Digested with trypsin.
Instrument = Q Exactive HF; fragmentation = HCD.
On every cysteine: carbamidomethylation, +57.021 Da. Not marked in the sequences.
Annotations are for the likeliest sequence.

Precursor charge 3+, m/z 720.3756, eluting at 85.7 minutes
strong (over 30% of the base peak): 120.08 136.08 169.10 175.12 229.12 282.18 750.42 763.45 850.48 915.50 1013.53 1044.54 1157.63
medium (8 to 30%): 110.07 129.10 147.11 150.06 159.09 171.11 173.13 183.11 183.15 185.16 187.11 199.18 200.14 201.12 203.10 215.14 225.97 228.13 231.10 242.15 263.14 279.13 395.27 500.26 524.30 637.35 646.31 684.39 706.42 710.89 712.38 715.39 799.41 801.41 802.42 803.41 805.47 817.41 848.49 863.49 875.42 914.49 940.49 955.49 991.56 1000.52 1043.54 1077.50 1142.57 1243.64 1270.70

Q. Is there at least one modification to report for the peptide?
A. No, there is none to report.

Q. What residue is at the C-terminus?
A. Arginine, symbol R.

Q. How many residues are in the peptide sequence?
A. 19 amino acid residues.

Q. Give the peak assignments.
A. y(1) +R (175.12); y(6) (706.42); y(7) +G (763.45); y(8) +S (850.48); y(9) +Y (1013.53); y(11) +TE (1243.64); b(2) +VE (229.12); b(7) (817.41); b(7)-H2O (799.41); a(2) (201.12); imm(F) (120.08); imm(Y) (136.08)

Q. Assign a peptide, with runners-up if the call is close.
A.
1) VEITCTIVTEYSGGTFLLR 0.99